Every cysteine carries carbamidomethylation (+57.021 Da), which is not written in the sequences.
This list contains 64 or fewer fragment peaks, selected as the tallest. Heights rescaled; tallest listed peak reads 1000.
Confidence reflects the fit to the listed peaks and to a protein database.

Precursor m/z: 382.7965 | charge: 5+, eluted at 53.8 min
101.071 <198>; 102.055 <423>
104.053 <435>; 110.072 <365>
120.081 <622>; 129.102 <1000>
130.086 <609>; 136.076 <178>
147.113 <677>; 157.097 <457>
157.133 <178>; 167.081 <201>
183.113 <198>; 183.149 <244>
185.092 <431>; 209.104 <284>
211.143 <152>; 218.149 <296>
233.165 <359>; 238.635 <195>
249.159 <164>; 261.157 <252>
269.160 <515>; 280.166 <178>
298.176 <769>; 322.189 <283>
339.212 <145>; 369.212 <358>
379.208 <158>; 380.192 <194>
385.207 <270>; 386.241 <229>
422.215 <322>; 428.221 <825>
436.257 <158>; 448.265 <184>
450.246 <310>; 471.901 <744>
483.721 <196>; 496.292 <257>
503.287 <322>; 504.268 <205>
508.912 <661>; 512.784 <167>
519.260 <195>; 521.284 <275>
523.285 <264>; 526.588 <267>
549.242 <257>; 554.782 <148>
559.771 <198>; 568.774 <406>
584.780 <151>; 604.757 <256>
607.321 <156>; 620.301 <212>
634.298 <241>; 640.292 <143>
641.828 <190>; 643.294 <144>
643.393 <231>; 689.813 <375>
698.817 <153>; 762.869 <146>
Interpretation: SPLAQMEEERREHVAK
Match probability: 99%
Modified residues: none; Calculated monoisotopic mass: 1908.9476 Da; Error: -0.8 ppm; Explained intensity: 46%; Cleavages seen: 10 of 15; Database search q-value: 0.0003; Protein match: Septin-7 (SEPTIN7, Q16181); Order not fixed by the main ion series: S1-P2, R10-V14
Fragment matches:
101.071 <198> <imm Q>; 102.055 <423> <imm E>
104.053 <435> <imm M>; 110.072 <365> <imm H>
120.081 <622> <?>; 129.102 <1000> <y1-H2O>
130.086 <609> <y1-NH3>; 136.076 <178> <?>
147.113 <677> <y1>; 157.097 <457> <a2>
157.133 <178> <?>; 167.081 <201> <b2-H2O>
183.113 <198> <?>; 183.149 <244> <?>
185.092 <431> <b2>; 209.104 <284> <?>
211.143 <152> <?>; 218.149 <296> <y2>
233.165 <359> <?>; 238.635 <195> <?>
249.159 <164> <?>; 261.157 <252> <?>
269.160 <515> <?>; 280.166 <178> <b3-H2O>
298.176 <769> <b3>; 322.189 <283> <?>
339.212 <145> <?>; 369.212 <358> <b4>
379.208 <158> <?>; 380.192 <194> <?>
385.207 <270> <y9^3>; 386.241 <229> <?>
422.215 <322> <?>; 428.221 <825> <y10^3>
436.257 <158> <?>; 448.265 <184> <y7^2>
450.246 <310> <?>; 471.901 <744> <y11^3>
483.721 <196> <?>; 496.292 <257> <?>
503.287 <322> <?>; 504.268 <205> <y8-NH3^2>
508.912 <661> <?>; 512.784 <167> <y8^2>
519.260 <195> <?>; 521.284 <275> <?>
523.285 <264> <?>; 526.588 <267> <?>
549.242 <257> <?>; 554.782 <148> <?>
559.771 <198> <?>; 568.774 <406> <?>
584.780 <151> <?>; 604.757 <256> <?>
607.321 <156> <?>; 620.301 <212> <?>
634.298 <241> <?>; 640.292 <143> <?>
641.828 <190> <y10^2>; 643.294 <144> <?>
643.393 <231> <?>; 689.813 <375> <?>
698.817 <153> <?>; 762.869 <146> <y12-NH3^2>

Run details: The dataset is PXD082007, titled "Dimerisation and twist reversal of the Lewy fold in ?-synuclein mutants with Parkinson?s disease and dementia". Organism(s): Homo sapiens. The sample: material: brain; extract: sarkosyl-insoluble fraction; method: label-free LC-MS/MS, Q Exactive Plus. The digesting enzyme was trypsin. Fragmented using HCD.